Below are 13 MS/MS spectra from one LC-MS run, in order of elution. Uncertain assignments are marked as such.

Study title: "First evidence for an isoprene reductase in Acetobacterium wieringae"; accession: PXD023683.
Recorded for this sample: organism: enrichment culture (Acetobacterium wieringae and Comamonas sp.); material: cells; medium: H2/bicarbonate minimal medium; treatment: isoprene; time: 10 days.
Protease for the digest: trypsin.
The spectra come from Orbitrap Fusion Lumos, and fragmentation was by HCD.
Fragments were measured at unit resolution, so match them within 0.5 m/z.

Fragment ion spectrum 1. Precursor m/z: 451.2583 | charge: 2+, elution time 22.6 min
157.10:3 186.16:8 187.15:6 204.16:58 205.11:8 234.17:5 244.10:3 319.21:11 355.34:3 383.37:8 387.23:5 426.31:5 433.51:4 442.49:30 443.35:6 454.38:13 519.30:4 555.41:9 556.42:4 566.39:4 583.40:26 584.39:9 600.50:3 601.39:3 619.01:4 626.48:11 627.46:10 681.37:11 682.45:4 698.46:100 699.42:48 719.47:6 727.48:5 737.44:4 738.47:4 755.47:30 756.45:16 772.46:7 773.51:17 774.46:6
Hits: {"RILAEN[+0.9840]GK": "99%"}
Modified residues: deamidation on N6 | Chemical formula: C38H68N12O13 | Monoisotopic mass: 900.5029 Da
Ions assigned: b6 698.46, y2 204.16, b6 M+1 699.42, b7 755.47, precursor-18^2+ 442.49, b5 583.40, b7 M+1 756.45, b4 454.38, b6-17 681.37, y3 319.21, b5 M+1 584.39, a5 555.41, y2-18 186.16, b3 383.37, b6-17 M+1 682.45, y5 519.30, b7-18 737.44, b5-17 566.39, a3 355.34

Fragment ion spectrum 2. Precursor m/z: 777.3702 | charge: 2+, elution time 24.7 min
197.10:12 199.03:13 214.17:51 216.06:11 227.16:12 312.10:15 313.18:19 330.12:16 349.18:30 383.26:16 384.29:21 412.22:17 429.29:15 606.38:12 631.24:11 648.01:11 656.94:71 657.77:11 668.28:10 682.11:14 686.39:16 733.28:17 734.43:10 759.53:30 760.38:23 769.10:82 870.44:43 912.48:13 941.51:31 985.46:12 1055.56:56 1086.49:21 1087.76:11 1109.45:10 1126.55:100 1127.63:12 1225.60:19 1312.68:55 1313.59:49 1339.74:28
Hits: {"QIPETSSEYDKEK": "60%"}
Ions assigned: y11^2+ 656.94, y11 1312.68, a2 214.17, y11 M+1 1313.59, y9 1086.49, y5 682.11, y8 985.46, y11-18^2+ 648.01

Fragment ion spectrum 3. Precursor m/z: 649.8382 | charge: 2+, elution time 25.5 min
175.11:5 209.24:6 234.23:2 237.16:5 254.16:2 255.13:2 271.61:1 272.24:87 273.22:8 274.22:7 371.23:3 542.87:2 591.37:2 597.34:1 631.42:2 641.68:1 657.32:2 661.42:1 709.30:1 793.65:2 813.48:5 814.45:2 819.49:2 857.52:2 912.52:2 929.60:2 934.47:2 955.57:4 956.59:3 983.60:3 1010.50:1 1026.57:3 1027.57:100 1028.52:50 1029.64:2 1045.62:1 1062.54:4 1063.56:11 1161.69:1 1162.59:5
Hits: {"VDRPETTLDPR": "99%"}
Modified residues: none | Chemical formula: C54H91N17O20 | Monoisotopic mass: 1297.6626 Da
Ions assigned: b9 1027.57, y2 272.24, b9 M+1 1028.52, y7-18 813.48, y1 175.11, b3 371.23, y2-17 255.13, b8 912.52, b5 597.34

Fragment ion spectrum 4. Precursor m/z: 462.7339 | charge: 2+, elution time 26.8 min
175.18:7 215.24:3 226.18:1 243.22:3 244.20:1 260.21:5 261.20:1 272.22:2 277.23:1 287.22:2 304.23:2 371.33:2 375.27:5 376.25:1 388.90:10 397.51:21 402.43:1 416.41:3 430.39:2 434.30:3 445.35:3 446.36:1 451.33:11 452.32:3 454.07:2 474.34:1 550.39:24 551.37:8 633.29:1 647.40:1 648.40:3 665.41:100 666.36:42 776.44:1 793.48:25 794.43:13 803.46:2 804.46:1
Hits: {"MKDVFER": "99%"}
Modified residues: none | Chemical formula: C40H65N11O12S | Monoisotopic mass: 923.4535 Da
Ions assigned: y5 665.41, y5 M+1 666.36, y6 793.48, y4 550.39, y6^2+ 397.51, y6 M+1 794.43, y3 451.33, y4 M+1 551.37, y1 175.18, b3 375.27, b2 260.21, y3-17 434.30, y5-17 648.40, b2-17 243.22, y3 M+1 452.32, b4 474.34, b3 M+1 376.25

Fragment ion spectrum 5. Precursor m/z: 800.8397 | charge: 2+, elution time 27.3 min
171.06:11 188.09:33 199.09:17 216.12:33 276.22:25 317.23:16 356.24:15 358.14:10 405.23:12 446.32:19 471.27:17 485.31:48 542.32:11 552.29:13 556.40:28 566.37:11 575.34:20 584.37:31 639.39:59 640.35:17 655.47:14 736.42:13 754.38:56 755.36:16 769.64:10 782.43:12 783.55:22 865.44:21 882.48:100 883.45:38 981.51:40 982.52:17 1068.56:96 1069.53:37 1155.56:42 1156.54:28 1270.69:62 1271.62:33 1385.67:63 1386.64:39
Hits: {"NTDN[+0.9840]SSVQDSFETR": "98%"}
Modified residues: deamidation on N4 | Chemical formula: C63H97N19O30 | Monoisotopic mass: 1599.6649 Da
Ions assigned: y7 882.48, y9 1068.56, y12 1385.67, y11 1270.69, y5 639.39, y6 754.38, y10 1155.56, y8 981.51, y12 M+1 1386.64, y7 M+1 883.45, y9 M+1 1069.53, y11 M+1 1271.62, a2 188.09, b2 216.12, y10 M+1 1156.54, y2 276.22, y7-17 865.44, b4 446.32, b2-17 199.09, y5 M+1 640.35, y8 M+1 982.52, y6 M+1 755.36, y4 552.29, y6-18 736.42, y3 405.23

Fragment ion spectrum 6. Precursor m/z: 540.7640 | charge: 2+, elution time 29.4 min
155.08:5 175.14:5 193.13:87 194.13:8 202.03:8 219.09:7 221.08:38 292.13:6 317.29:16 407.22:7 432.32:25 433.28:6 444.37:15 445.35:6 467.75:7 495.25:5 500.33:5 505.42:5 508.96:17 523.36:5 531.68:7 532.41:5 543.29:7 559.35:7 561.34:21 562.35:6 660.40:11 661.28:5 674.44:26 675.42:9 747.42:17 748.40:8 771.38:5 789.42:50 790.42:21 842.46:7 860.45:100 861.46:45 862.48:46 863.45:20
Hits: {"GYADLEN[+0.9840]GIK": "99%"}
Modified residues: deamidation on N7 | Chemical formula: C47H73N11O18 | Monoisotopic mass: 1079.5135 Da
Ions assigned: y8 860.45, a2 193.13, y7 789.42, y8 M+1 861.46, b2 221.08, y6 674.44, y4 432.32, y5 561.34, y7 M+1 790.42, b7-17 747.42, y3 317.29, y6 M+1 675.42, b7-17 M+1 748.40, y8-18 842.46, b4 407.22, y5-18 543.29, y4 M+1 433.28, y5 M+1 562.35, b3 292.13, y7-18 771.38

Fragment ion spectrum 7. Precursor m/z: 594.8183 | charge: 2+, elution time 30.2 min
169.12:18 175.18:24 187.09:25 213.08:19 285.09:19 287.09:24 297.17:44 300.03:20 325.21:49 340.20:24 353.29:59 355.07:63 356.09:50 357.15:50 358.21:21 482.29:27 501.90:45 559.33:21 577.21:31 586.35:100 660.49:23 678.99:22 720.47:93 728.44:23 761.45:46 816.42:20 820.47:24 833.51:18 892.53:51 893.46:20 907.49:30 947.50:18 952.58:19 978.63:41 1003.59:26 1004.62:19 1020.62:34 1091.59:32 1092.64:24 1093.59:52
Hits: {"PAQMTGETLIK": "99%"}
Modified residues: none | Chemical formula: C51H89N13O17S | Monoisotopic mass: 1187.6220 Da
Ions assigned: y8 892.53, y7 761.45, b3 297.17, y9 1020.62, y10 1091.59, y9-17 1003.59, y10 M+1 1092.64, y6 660.49, y8 M+1 893.46, b8 816.42, y9-17 M+1 1004.62, b2 169.12

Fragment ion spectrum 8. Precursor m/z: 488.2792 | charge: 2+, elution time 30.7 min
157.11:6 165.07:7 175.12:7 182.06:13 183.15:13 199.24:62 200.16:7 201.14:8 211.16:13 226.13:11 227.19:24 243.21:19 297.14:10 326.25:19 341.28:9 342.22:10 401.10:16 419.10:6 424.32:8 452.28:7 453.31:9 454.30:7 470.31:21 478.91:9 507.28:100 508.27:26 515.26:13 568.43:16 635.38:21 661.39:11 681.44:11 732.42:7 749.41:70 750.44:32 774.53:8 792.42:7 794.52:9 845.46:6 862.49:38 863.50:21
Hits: {"ILNKPLDY": "99%"}
Modified residues: none | Chemical formula: C46H74N10O13 | Monoisotopic mass: 974.5437 Da
Ions assigned: y4 507.28, y6 749.41, a2 199.24, y7 862.49, y6 M+1 750.44, y4 M+1 508.27, b2 227.19, y7 M+1 863.50, y5 635.38, y1 182.06, b6-18 661.39, y2 297.14, b7 794.52, b3 341.28, y6-17 732.42, y1-17 165.07, b4-17 452.28, y7-17 845.46

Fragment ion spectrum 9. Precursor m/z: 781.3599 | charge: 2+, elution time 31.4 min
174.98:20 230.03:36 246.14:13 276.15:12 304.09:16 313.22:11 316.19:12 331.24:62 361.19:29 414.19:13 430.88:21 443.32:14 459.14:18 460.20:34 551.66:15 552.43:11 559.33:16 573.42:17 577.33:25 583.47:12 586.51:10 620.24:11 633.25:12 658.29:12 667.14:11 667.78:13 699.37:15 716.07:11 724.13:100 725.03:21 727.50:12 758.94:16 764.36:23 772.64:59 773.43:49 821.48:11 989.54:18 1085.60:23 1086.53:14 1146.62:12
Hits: {"N[+0.9840]NMVIEAPDMDRR": "70%", "NN[+0.9840]MVIEAPDMDRR": "30%"}
Ions assigned for the first candidate: y12^2+ 724.13, y2 331.24, precursor-18^2+ 772.64, b2 230.03, b4 460.20, b3 361.19, y4 577.33, y7^2+ 430.88, y8 989.54, b5 573.42, y4-18 559.33, b4-17 443.32, y2-18 313.22, y11^2+ 667.14

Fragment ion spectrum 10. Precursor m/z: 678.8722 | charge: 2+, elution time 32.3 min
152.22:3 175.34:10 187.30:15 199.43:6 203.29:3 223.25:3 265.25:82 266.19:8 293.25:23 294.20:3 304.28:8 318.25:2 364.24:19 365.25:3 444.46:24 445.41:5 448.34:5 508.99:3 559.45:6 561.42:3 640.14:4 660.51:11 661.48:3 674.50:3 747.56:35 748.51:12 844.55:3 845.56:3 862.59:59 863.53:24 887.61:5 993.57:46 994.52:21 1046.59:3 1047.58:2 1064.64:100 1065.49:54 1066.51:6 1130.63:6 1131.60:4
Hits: unidentified

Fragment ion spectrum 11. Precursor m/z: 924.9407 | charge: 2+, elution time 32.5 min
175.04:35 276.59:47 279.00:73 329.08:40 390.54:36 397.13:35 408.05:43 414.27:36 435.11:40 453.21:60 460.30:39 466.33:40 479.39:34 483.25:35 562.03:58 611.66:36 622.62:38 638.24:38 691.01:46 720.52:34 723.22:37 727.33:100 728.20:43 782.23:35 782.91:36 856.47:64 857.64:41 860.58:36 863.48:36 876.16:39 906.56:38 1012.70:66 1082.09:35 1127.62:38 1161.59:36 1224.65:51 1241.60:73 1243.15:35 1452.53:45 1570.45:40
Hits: {"MM[+15.9949]ESINN[+0.9840]GVEPAVALEK": "50%", "M[+15.9949]MESINN[+0.9840]GVEPAVALEK": "45%"}
Ions assigned for the first candidate: y7 727.33, y12 1241.60, b2 279.00, y10 1012.70, y8 856.47, b3 408.05, y7 M+1 728.20, y8 M+1 857.64, y4 460.30, y11 1127.62

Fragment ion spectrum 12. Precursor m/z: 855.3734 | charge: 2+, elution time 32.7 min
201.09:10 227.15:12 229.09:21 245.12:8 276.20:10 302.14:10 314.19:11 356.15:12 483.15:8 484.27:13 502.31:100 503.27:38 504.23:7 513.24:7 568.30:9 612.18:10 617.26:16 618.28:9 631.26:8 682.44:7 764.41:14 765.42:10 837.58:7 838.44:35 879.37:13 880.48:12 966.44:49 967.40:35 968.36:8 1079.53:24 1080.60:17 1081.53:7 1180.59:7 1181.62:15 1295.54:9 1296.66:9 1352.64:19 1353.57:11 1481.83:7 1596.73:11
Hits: {"IDEGN[+0.9840]TLSDFDPEEK": "95%"}
Modified residues: deamidation on N5 | Chemical formula: C72H108N16O32 | Monoisotopic mass: 1708.7316 Da
Ions assigned: y4 502.31, y8 966.44, y4 M+1 503.27, y8 M+1 967.40, y9 1079.53, b2 229.09, y12 1352.64, y9 M+1 1080.60, y5 617.26, y6 764.41, y7 879.37, y14 1596.73, y12 M+1 1353.57, a2 201.09, y2 276.20, y11 M+1 1296.66, y11 1295.54, b6 631.26, y10 1180.59, y13 1481.83, b5-17 513.24

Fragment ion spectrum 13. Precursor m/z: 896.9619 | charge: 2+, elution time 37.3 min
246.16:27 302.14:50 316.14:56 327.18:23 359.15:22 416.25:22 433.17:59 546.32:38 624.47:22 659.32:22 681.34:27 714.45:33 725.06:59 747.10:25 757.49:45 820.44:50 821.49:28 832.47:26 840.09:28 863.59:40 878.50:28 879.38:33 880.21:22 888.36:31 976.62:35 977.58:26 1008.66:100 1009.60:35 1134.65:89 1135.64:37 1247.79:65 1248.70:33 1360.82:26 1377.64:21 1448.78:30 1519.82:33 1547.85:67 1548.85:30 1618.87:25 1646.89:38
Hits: {"DGEMIIGTPVVENAVVK and a sodium ion in place of a proton (+21.982 Da), position not fixed by the fragments": "90%"}
Ions assigned: y11 1134.65, b15 1547.85, y12 1247.79, b4 433.17, b3 302.14, b5 546.32, b16 1646.89, y11 M+1 1135.64, y9 976.62, y8 879.38, y12 M+1 1248.70, precursor-18^2+ 888.36, b14 1448.78, b15 M+1 1548.85, y2 246.16, y6 681.34, y9 M+1 977.58, y13 1360.82, a16 1618.87, y3-18 327.18, y12^2+ 624.47, b6 659.32, y4 416.25, y8 M+1 880.21, b13 1377.64